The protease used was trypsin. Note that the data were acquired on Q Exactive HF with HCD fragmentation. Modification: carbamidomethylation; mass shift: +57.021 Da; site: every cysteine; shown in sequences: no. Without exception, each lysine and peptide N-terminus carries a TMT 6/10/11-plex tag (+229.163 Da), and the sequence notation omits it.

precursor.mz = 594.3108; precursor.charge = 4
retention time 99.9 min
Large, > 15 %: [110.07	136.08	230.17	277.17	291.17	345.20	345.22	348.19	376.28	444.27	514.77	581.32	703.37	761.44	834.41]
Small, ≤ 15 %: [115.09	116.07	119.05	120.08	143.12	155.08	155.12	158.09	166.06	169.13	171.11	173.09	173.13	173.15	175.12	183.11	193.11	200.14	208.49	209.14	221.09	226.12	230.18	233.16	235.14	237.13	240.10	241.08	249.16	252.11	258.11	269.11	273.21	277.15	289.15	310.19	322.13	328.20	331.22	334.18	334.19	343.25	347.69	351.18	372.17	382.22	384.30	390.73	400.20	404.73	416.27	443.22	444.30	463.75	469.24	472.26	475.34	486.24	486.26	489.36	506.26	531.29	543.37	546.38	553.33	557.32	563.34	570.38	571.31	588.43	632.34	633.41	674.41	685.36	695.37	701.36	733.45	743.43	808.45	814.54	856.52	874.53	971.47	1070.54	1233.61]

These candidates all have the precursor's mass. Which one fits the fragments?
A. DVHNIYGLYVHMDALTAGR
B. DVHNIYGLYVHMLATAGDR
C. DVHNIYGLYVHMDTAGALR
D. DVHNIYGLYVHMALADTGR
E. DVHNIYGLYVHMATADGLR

The answer is E.

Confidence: 0.99
Peaks accounted for:
110.07	imm H
136.08	imm Y
143.12	int GL-CO
155.08	int AT-H2O
158.09	y(1)-NH3
171.11	int GL
173.09	int AT
175.12	y(1)
209.14	int VH-CO
221.09	int YG
230.17	tag ion
237.13	int VH
249.16	int IY-CO
252.11	int HN
269.11	int HM
277.15	int IY
291.17	b(3)²⁺
328.20	y(3)-NH3
334.18	int IYG
345.20	b(1)
345.22	y(3)
348.19	b(4)²⁺
351.18	int VHN
400.20	int YVH
404.73	b(5)²⁺
416.27	a(2)
443.22	y(4)-NH3
444.27	b(2)
486.24	y(9)²⁺
486.26	b(6)²⁺
506.26	b(7)-NH3²⁺
514.77	b(7)²⁺
531.29	y(5)
553.33	a(3)
571.31	b(8)²⁺
581.32	b(3)
632.34	y(6)
685.36	y(7)-H2O
695.37	b(4)
703.37	y(7)
808.45	b(5)
834.41	y(8)
971.47	y(9)
1070.54	y(10)
1233.61	y(11)